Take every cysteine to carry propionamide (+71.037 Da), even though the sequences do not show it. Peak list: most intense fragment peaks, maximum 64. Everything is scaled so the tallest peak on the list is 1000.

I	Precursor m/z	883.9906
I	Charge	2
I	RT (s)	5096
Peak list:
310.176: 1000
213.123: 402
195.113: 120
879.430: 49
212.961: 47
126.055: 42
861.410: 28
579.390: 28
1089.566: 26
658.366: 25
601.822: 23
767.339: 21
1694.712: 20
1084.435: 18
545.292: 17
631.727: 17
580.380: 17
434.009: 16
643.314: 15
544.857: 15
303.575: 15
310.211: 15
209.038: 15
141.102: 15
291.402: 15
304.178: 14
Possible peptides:
1) FALTM(ox)DLAPLLLAAPPP: highly likely
Monoisotopic mass: 1765.9688 Da
Error: -1.2 ppm
Intensity explained: 81%
Peak assignments: [(195.11, "y2-18"), (213.12, "y2"), (310.18, "y3"), (579.39, "internal PLLLAA"), (861.41, "b8-18"), (879.43, "b8"), (1089.57, "b10")]

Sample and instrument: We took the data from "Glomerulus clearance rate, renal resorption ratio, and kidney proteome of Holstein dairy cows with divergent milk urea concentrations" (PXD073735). This one is from Bos taurus. Kidney cortex and medulla powder was lysed, separated by SDS-PAGE, and each lane cut into 10 slices for in-gel trypsin digestion. Peptides were run on EASY-nLC 1200 C18 nanoLC with a Q Exactive HF Orbitrap; slice data merged per animal. Experimental condition: strain: German Holstein; material: kidney cortex and medulla; medium: total mixed ration, 15% crude protein. Digest: trypsin. MS instrument: Q Exactive HF.